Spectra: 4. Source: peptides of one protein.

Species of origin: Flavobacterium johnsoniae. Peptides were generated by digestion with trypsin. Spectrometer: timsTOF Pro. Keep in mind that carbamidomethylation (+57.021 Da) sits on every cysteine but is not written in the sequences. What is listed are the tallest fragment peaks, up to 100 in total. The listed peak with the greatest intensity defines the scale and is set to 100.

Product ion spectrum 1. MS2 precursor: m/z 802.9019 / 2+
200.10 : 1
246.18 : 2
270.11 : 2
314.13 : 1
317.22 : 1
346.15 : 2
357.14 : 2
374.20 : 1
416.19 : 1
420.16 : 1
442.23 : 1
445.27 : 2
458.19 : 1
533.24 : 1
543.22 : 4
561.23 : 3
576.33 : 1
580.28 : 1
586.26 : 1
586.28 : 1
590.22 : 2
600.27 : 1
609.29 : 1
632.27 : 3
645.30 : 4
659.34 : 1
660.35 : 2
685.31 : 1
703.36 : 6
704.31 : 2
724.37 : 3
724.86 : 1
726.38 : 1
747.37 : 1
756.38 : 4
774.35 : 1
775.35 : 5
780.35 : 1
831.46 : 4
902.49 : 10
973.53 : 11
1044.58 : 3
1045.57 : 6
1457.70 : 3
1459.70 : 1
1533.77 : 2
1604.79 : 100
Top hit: ASECLAAAKEEGAAVK
Confidence: 99%
Fragment matches: int GAA (200.10) | y2 (246.18) | b3-18 (270.11) | y3 (317.22) | int CLAA (416.19) | y5 (445.27) | a5 (533.24) | b5-18 (543.22) | b5 (561.23) | b12-18^2 (600.27) | b12^2 (609.29) | b6 (632.27) | y13^2 (659.34) | b7-18 (685.31) | y7 (703.36) | b8 (774.35) | y8 (831.46) | y9 (902.49) | y10 (973.53) | y11 (1044.58) | y15 (1533.77) | p (1604.79)

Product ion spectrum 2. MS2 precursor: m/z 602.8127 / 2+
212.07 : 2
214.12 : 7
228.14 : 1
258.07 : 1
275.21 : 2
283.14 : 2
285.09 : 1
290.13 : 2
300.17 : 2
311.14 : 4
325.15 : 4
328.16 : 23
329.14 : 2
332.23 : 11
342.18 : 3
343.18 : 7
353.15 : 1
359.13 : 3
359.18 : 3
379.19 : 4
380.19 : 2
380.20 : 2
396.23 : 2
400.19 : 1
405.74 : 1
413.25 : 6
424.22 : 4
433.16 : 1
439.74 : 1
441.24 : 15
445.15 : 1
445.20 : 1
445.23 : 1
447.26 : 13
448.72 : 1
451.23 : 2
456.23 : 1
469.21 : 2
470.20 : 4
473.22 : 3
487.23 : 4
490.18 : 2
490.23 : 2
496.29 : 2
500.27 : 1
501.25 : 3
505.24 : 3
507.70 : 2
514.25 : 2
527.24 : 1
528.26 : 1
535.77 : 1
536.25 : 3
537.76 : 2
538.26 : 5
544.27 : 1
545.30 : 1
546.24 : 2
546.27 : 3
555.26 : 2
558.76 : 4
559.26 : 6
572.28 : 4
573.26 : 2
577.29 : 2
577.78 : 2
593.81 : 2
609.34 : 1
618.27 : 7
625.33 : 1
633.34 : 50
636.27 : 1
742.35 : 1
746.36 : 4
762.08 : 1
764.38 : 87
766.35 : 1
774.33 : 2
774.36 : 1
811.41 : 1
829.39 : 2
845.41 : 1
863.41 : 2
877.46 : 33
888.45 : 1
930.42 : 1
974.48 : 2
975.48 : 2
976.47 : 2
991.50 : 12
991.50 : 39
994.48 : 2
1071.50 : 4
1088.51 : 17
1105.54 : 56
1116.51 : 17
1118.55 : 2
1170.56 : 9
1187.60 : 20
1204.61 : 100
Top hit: VNNLMWDGKK
Confidence: 99%
Fragment matches: b2 (214.12) | int NL (228.14) | y2 (275.21) | a3 (300.17) | b3-17 (311.14) | b3 (328.16) | y3 (332.23) | int NNL (342.18) | int WDG (359.13) | int NLM (359.18) | a4 (413.25) | b4-17 (424.22) | b4 (441.24) | y4 (447.26) | int NNLM (473.22) | int WDGK (487.23) | int MWDG (490.18) | y9-18^2 (544.27) | int LMWD (546.24) | b5-17 (555.26) | b5 (572.28) | p-18^2 (593.81) | y5 (633.34) | y6-18 (746.36) | y6 (764.38) | y7 (877.46) | b8 (930.42) | y8-17 (974.48) | y8-17 isotope (975.48) | y8 (991.50) | y9-17 (1088.51) | y9 (1105.54) | p (1204.61)

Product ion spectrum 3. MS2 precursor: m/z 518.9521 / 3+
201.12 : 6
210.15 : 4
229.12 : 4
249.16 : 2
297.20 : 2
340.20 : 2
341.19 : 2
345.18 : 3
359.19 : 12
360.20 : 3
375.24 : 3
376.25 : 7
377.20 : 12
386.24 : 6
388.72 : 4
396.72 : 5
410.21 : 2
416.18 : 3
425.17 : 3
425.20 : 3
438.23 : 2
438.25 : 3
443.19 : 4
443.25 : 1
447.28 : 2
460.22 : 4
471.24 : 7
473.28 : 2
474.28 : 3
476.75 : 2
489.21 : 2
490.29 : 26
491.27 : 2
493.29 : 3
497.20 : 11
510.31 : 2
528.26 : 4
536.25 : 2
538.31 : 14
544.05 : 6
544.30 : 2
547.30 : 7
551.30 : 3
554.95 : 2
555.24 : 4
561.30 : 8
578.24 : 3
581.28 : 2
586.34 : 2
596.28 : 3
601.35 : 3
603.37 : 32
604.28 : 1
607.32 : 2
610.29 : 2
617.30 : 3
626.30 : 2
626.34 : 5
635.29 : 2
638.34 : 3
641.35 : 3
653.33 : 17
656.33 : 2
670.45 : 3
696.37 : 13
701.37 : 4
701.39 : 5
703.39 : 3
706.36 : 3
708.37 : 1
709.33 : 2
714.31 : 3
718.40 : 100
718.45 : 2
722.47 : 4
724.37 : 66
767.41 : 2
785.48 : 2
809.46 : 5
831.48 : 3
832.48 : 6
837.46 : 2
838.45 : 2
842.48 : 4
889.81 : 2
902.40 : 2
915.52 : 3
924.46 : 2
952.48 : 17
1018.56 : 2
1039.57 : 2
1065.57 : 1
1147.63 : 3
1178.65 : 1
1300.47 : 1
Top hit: KVFYDAIDIIETK
Confidence: 99%
Fragment matches: int ID-28 (201.12) | int ID (229.12) | y3-18 (359.19) | b3 (375.24) | y3 (377.20) | int VFY (410.21) | y8-17^2 (443.25) | int DIIE (471.24) | b8^2 (476.75) | y4 (490.29) | int FYDA (497.20) | a4 (510.31) | b4 (538.31) | y5-17 (586.34) | y5 (603.37) | b5 (653.33) | b12-17^2 (696.37) | y6-17 (701.37) | b6-18 (706.36) | y6 (718.40) | b6 (724.37) | a7 (809.46) | y7 (831.48) | b7 (837.46) | b7 isotope (838.45) | b8 (952.48) | b9 (1065.57) | b10 (1178.65)

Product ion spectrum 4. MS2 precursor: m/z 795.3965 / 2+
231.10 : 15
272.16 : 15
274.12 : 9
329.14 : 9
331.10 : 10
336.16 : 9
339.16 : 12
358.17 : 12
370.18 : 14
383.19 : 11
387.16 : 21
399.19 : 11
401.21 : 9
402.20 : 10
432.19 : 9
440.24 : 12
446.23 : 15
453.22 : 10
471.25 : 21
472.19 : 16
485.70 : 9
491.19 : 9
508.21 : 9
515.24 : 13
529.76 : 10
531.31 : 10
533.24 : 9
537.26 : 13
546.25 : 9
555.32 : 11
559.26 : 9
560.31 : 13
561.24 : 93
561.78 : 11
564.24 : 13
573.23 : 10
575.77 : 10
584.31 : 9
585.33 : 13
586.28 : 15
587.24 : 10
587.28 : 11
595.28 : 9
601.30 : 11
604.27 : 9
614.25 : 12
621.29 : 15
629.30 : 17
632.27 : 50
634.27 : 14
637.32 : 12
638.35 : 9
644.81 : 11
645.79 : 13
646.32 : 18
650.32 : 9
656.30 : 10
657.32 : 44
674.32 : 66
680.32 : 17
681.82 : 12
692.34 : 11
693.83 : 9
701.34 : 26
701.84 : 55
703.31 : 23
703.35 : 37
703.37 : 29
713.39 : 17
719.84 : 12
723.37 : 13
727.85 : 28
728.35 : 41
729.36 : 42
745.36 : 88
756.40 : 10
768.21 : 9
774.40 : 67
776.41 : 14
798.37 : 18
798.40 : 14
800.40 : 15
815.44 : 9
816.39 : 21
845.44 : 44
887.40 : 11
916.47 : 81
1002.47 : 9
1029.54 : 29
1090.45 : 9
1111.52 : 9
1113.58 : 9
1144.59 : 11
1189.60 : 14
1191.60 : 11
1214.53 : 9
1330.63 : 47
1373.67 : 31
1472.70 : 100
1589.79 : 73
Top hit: LASECLAAAKEEGAAV
Confidence: 99%
Fragment matches: b3 (272.16) | b4-18 (383.19) | b4 (401.21) | y5 (446.23) | a5 (533.24) | b5 (561.24) | y12-18^2 (586.28) | b12^2 (637.32) | a6 (646.32) | b6-18 (656.30) | b6 (674.32) | b14-18^2 (692.34) | b14^2 (701.34) | y7 (703.37) | b15-18^2 (727.85) | b15-17^2 (728.35) | b7 (745.36) | y8-18 (756.40) | y8 (774.40) | b8-18 (798.37) | b8 (816.39) | y9 (845.44) | y10 (916.47) | y11 (1029.54) | b11 (1144.59) | y12 (1189.60) | b13 (1330.63) | b15 (1472.70) | p (1589.79)

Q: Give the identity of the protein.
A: Small ribosomal subunit protein uS7 (rpsG, A5FMY4).

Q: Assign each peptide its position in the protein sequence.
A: VNNLMWDGKK (26-35), KVFYDAIDIIETK (40-52), LASECLAAAKEEGAAV (122-137), ASECLAAAKEEGAAVK (123-138).

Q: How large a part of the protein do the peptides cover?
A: They cover 40 of 158 residues (25%).